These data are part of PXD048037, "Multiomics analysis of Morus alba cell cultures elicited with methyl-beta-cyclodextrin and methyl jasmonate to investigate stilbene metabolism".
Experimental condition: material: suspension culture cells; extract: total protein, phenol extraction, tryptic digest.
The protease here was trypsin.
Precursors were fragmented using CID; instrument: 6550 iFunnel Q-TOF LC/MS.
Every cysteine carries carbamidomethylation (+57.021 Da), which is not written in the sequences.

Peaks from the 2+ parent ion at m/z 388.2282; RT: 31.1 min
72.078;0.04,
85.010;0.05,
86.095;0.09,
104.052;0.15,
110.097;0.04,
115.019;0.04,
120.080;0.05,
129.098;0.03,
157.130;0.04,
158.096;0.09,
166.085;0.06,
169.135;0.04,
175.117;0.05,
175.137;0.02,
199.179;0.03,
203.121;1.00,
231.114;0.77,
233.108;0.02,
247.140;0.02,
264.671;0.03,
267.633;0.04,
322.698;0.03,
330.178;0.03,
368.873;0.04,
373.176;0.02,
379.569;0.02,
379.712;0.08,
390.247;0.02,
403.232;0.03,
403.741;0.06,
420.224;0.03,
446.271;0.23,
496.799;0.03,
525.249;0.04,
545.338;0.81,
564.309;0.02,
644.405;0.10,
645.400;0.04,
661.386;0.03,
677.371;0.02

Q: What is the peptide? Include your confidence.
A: MVVGTLR
Assignment confidence: 95%

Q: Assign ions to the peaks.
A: Imm-V = 72.078, Imm-L/I = 86.095, Imm-M = 104.052, y1 = 175.117, a2 = 203.121, b2 = 231.114, b3 = 330.178, precursor-NH3 2+ = 379.712, y4 = 446.271, y5 = 545.338, y6 = 644.405

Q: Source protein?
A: Small nuclear ribonucleoprotein G (L484_019147, W9RGQ3, Morus notabilis), residues 27 to 33.

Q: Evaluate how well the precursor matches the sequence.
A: The m/z calculates to 388.2284, so the error is -0.4 ppm.

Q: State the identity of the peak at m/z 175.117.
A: The peak at m/z 175.117 belongs to y1, i.e. the last residue (R), charge 1+.

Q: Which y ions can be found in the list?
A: y1, y4, y5 and y6.